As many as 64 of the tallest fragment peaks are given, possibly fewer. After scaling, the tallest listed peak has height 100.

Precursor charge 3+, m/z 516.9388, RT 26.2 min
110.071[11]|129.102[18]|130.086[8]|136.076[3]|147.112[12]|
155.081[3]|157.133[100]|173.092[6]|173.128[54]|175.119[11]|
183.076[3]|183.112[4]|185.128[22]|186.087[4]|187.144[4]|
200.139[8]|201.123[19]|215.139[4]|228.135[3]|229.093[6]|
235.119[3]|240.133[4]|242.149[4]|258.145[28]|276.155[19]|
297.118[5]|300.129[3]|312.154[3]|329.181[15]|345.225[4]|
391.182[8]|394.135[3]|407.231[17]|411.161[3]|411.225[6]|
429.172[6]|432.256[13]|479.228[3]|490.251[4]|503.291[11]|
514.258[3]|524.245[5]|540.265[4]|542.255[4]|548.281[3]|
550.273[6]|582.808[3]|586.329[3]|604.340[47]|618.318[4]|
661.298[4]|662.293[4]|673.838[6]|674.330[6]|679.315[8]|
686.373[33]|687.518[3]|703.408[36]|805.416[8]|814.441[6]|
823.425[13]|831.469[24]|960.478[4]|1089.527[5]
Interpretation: AIEANNIHPVVDEK
Conf.: secure, 99%
Monoisotopic mass: 1547.7944 Da; Intensity explained: 49%; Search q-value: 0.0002; Source protein: Enoyl reductase (ER) domain-containing protein (ASPBRDRAFT_126966, A0A1L9UHT2); Residues: 306-319; Protein's organism: Aspergillus brasiliensis
Assigned peaks:
110.071[11] immonium H|129.102[18] y1-H2O|130.086[8] y1-NH3|136.076[3] ?|147.112[12] y1|
155.081[3] ?|157.133[100] a2|173.092[6] ?|173.128[54] ?|175.119[11] ?|
183.076[3] ?|183.112[4] ?|185.128[22] b2|186.087[4] AN internal|187.144[4] ?|
200.139[8] NI-CO internal|201.123[19] ?|215.139[4] ?|228.135[3] NI internal|229.093[6] NN internal|
235.119[3] HP internal|240.133[4] ?|242.149[4] ?|258.145[28] y2-H2O|276.155[19] y2|
297.118[5] ?|300.129[3] ANN internal|312.154[3] ?|329.181[15] ?|345.225[4] ?|
391.182[8] y3|394.135[3] ?|407.231[17] ?|411.161[3] ?|411.225[6] PVVD internal|
429.172[6] EANN internal|432.256[13] ?|479.228[3] ?|490.251[4] y4|503.291[11] ?|
514.258[3] ?|524.245[5] ?|540.265[4] PVVDE internal|542.255[4] ?|548.281[3] ?|
550.273[6] ?|582.808[3] y10^2|586.329[3] ?|604.340[47] ?|618.318[4] y11^2|
661.298[4] ?|662.293[4] ?|673.838[6] y12-H2O^2|674.330[6] y12-NH3^2|679.315[8] ?|
686.373[33] y6|687.518[3] ?|703.408[36] ?|805.416[8] y7-H2O|814.441[6] ?|
823.425[13] y7|831.469[24] ?|960.478[4] b9|1089.527[5] ?

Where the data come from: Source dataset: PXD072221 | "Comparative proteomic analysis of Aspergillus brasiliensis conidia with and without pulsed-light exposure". The sample was taken from Aspergillus brasiliensis CBS 101740. Conditions of this sample: strain: CBS 101740; material: conidia; treatment: pulsed light; dose: 1.24 J/cm2. Enzymatic digestion was performed using trypsin. The instrument in this experiment was Q Exactive HF.